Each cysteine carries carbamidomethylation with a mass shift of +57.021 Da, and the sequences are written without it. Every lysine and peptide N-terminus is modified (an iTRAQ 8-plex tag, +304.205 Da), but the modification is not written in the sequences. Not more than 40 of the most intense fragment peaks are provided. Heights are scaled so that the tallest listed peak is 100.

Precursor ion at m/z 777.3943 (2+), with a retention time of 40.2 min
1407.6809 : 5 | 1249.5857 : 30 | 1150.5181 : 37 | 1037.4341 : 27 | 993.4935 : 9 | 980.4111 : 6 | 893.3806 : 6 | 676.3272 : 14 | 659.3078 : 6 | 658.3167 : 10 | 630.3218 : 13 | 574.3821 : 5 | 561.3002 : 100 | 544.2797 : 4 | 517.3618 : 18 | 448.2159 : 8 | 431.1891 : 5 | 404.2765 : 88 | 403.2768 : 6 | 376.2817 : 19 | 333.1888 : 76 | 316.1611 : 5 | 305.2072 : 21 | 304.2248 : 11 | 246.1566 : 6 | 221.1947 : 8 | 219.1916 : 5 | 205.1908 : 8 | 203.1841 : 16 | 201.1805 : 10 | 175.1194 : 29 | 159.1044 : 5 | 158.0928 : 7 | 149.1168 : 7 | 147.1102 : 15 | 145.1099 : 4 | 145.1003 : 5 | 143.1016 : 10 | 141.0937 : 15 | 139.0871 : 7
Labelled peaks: 175.1194 is y1, 246.1566 is y2, 333.1888 is y3, 448.2159 is y4, 561.3002 is y5, 676.3272 is y6, 893.3806 is y8, 980.4111 is y9, 1037.4341 is y10, 1150.5181 is y11, 517.3618 is b2, 574.3821 is b3, 993.4935 is b7, 158.0928 is y1-NH3, 316.1611 is y3-NH3, 431.1891 is y4-NH3, 658.3167 is y6-H2O
Putative IDs:
#1 VIGSGCN[Deamidated]LDSAR [very strong]
Modified residues: deamidation on N7 | Molecular formula: C56[13C]7H108N19[15N]O23S | Monoisotopic mass: 1552.7822 Da | Precursor mass error: -5.3 ppm | Intensity explained: 54% | Backbone bonds with an ion: 10 of 11 | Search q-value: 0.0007 | Observed mass: 1552.774 Da

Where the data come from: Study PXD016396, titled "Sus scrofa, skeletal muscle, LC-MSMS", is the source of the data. The biological source of the sample is Sus scrofa domesticus. Proteolytic enzyme: trypsin. Instrument and fragmentation method: Orbitrap Fusion, HCD.